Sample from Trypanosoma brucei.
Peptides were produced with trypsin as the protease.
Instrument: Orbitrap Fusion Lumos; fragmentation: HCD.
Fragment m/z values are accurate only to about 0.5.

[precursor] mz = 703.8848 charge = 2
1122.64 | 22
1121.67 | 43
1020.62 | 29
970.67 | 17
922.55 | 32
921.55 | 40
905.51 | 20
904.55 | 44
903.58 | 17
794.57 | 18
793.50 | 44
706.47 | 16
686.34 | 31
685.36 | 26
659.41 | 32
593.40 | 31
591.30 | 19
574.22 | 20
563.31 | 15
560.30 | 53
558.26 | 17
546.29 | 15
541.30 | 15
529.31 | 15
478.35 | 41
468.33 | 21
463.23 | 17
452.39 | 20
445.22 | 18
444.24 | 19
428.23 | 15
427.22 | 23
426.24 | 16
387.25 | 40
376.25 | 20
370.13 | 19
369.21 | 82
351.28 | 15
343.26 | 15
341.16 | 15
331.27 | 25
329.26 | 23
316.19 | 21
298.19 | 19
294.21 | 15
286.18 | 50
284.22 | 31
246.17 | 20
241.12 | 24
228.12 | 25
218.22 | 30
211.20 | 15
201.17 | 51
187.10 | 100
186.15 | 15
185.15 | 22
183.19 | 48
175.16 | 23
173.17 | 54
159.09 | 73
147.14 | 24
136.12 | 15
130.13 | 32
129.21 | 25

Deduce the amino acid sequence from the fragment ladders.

The neutral mass calculated from the precursor m/z 703.8848 and charge 2+ is 1405.755 Da.

y series, C-terminal residue first, counted from water plus a proton (19.018):
y1 147.14: +128.12 = K/Q
y2 218.22: +71.08 = A
y3 331.27: +113.05 = L/I
y4 478.35: +147.08 = F
y5 593.40: +115.05 = D
y6 706.47: +113.07 = L/I
y7 793.50: +87.03 = S
y8 921.55: +128.05 = K/Q
y9 1020.62: +99.07 = V
y10 1121.67: +101.05 = T
Gap between the last y ion and the whole peptide (MH+): 285.09 = a gap that fits E + R, or V + W (order open)

With a proton (1.007) as the starting point, the b ladder from the N-terminus reads:
b 187.10: +186.09 = a gap that fits W, or A + D, or E + G, or S + V (order open)
b 286.18: +99.08 = V
b 387.25: +101.07 = T

Partial sequence: [186.09 Da]VTV(K/Q)SLDFLA(K/Q). Any L could be I.

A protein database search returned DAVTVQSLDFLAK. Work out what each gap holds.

186.09 Da is DA, whose residues add up to 186.064.
Calculated mass 1405.745 Da; observed 1405.755 Da.

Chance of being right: 99%
Peak assignments: 147.14 is y1+, 218.22 is y2+, 331.27 is y3+, 478.35 is y4+, 593.40 is y5+, 706.47 is y6+, 793.50 is y7+, 921.55 is y8+, 1020.62 is y9+, 1121.67 is y10+, 187.10 is b2+, 286.18 is b3+, 387.25 is b4+, 129.21 is y1-H2O+, 130.13 is y1-NH3+, 201.17 is y2-NH3+, 903.58 is y8-H2O+, 369.21 is b4-H2O+, 468.33 is b5-H2O+, 159.09 is a2+, 370.13 is b4-H2O+ isotope, 794.57 is y7+ isotope, 1122.64 is y10+ isotope